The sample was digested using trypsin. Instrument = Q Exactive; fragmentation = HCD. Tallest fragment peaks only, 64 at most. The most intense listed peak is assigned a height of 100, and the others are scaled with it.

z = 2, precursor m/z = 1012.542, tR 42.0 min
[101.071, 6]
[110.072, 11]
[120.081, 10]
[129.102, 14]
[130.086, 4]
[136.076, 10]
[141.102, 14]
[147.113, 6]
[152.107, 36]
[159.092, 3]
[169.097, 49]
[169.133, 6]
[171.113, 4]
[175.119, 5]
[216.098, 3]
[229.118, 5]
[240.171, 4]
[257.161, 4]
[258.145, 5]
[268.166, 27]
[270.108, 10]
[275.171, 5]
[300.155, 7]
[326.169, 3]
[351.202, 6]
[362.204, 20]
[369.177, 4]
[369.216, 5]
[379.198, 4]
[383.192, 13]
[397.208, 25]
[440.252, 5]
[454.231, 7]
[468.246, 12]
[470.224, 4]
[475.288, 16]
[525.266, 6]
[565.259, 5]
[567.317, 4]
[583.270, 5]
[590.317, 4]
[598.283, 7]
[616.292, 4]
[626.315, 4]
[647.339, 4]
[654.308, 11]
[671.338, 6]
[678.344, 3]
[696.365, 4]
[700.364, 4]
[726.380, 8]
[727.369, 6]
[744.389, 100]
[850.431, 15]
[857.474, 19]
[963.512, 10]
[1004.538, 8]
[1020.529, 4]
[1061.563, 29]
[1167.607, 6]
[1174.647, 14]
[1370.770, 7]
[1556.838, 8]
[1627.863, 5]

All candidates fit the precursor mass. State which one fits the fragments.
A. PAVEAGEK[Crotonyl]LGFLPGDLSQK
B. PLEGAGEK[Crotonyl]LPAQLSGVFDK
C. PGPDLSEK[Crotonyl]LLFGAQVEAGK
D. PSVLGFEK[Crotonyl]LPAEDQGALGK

The answer is A.

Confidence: strong
Annotation:
  147.113 y1
  275.171 y2
  362.204 y3
  475.288 y4
  590.317 y5
  647.339 y6
  744.389 y7
  857.474 y8
  1004.538 y9
  1061.563 y10
  1174.647 y11
  1370.770 y12
  1556.838 y14
  1627.863 y15
  169.097 b2
  268.166 b3
  397.208 b4
  468.246 b5
  525.266 b6
  654.308 b7
  850.431 b8
  963.512 b9
  1020.529 b10
  1167.607 b11
  129.102 y1-H2O
  130.086 y1-NH3
  257.161 y2-H2O
  258.145 y2-NH3
  726.380 y7-H2O
  727.369 y7-NH3
  379.198 b4-H2O
  141.102 a2
  240.171 a3
  369.216 a4
  440.252 a5
  626.315 a7
  171.113 internal AV
  216.098 internal SQ
  229.118 internal VE
  270.108 internal PGD
  300.155 internal AVE
  326.169 internal EK[Crotonyl]
  383.192 internal GEK[Crotonyl]
  454.231 internal AGEK[Crotonyl]
  470.224 internal PGDLS
  598.283 internal PGDLSQ
  101.071 imm Q
  120.081 imm F